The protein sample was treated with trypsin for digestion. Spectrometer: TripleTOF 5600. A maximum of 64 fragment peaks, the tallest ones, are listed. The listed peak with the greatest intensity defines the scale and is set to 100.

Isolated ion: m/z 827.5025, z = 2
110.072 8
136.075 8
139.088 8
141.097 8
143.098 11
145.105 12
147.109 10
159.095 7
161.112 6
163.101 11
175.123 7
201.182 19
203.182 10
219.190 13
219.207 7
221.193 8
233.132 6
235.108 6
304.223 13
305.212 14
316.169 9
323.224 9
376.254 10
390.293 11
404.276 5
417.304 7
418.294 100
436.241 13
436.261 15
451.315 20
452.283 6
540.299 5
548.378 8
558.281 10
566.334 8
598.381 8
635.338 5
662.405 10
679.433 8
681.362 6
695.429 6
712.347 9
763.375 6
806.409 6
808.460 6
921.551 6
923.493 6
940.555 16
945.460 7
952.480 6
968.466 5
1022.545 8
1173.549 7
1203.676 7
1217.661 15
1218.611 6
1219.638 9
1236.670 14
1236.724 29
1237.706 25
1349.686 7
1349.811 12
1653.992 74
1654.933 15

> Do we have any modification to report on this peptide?
Yes. What should be reported: an iTRAQ 8-plex tag on the N-terminus and an iTRAQ 8-plex tag on K9.

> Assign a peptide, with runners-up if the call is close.
[+304.2054]-LPFAIEIDK[+304.2054]
Probability correct: 0.99

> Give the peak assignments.
mz,ion
305.21,intact tag
390.29,a(1)
418.29,b(1)
451.32,y(1)
452.28,y(5)-H2O^2
566.33,y(2)
662.41,b(3)
679.43,y(3)
808.46,y(4)
921.55,y(5)
1203.68,b(8)
1236.72,y(8)
1653.99,parent

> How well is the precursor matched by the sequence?
The theoretical m/z is 827.5054, which gives an error of -3.5 ppm.

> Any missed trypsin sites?
It has none.